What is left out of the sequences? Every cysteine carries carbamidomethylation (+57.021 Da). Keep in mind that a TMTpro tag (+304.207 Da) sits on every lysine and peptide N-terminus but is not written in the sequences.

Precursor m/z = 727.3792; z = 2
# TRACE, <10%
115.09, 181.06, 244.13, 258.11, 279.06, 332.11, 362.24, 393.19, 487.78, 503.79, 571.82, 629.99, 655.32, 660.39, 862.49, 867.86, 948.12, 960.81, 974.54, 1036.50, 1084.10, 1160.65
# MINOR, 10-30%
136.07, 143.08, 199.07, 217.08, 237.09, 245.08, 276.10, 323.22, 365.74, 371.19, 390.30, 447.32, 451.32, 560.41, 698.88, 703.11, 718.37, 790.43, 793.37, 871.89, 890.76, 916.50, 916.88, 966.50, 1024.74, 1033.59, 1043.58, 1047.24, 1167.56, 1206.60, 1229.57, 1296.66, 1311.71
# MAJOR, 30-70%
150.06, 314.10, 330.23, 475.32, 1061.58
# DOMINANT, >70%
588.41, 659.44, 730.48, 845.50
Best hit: GILAADESVGSM 0.99
Mods: only the fixed ones; Chemical formula: C55[13C]7H105N13[15N]2O22S; Precursor error: -1.1 ppm; Explained intensity: 61%; Bonds covered: 11 of 11; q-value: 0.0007; Protein match: Fructose-bisphosphate aldolase C (ALDOC, P09972); Position in protein: 29-40; Measured neutral mass: 1452.744 Da; Residues whose order the peaks leave open: none
Explained peaks: 588.41 is b3 | 730.48 is b5 | 845.50 is b6 | 659.44 is b4 | 475.32 is b2 | 150.06 is y1 | 314.10 is int DES-18 | 1061.58 is b8 | 245.08 is int DE | 276.10 is y3-18 | 143.08 is int AA | 1043.58 is b8-18 | 560.41 is a3 | 447.32 is a2 | 371.19 is int LAAD | 237.09 is y2 | 217.08 is int ES | 1033.59 is a8 | 199.07 is int ES-18 | 718.37 is precursor-18^2 | 1160.65 is b9 | 332.11 is int DES | 974.54 is b7 | 362.24 is b1 | 258.11 is int AAD | 115.09 is int AA-28

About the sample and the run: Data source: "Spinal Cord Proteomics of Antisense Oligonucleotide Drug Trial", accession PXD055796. Material from Homo sapiens was analysed. Recorded for this sample: run type: fraction series; material: spinal cord tissue; extract: high-pH reversed-phase peptide fraction; fraction: 60. Digestion enzyme: trypsin. Instrument used: Orbitrap Astral. Fragmentation used: HCD.